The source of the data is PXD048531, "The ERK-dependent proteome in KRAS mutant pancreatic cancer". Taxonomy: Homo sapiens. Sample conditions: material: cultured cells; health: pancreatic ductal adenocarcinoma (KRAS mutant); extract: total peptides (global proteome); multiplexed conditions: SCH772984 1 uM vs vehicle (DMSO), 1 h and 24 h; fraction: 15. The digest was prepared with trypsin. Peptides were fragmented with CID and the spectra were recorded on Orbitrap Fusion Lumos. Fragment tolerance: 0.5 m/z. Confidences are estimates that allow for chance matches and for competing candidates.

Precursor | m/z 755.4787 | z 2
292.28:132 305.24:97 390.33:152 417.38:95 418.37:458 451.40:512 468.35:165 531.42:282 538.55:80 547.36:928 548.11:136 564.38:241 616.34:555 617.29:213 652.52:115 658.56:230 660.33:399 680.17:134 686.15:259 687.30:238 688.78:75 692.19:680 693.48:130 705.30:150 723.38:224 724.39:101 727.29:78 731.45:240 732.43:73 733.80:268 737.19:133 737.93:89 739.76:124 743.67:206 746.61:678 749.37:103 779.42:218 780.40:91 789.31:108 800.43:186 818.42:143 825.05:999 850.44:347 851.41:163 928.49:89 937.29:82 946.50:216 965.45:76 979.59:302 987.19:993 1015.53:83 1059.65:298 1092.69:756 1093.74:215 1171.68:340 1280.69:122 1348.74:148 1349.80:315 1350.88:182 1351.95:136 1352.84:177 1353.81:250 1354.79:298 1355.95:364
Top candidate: (+304.21)-ILEASQLK(+304.21) - almost certain
Calculated mass: 1508.9423 Da
Mass error: +0.3 ppm
Cleavages seen: 7 of 7
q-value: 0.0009
Protein: DNA-directed RNA polymerase, mitochondrial (POLRMT, O00411)
Location: 1198-1205
Protein's organism: Homo sapiens
Order not fixed by the main ion series: none
Ion assignments: 390.33 (a1), 418.37 (b1), 451.40 (y1), 531.42 (b2), 564.38 (y2), 660.33 (b3), 731.45 (b4), 732.43 (b4 13C), 746.61 (p-H2O++), 779.42 (y4), 780.40 (y4 13C), 800.43 (b5-H2O), 818.42 (b5), 850.44 (y5), 851.41 (y5 13C), 928.49 (b6-H2O), 946.50 (b6), 979.59 (y6), 1059.65 (b7), 1092.69 (y7), 1093.74 (y7 13C)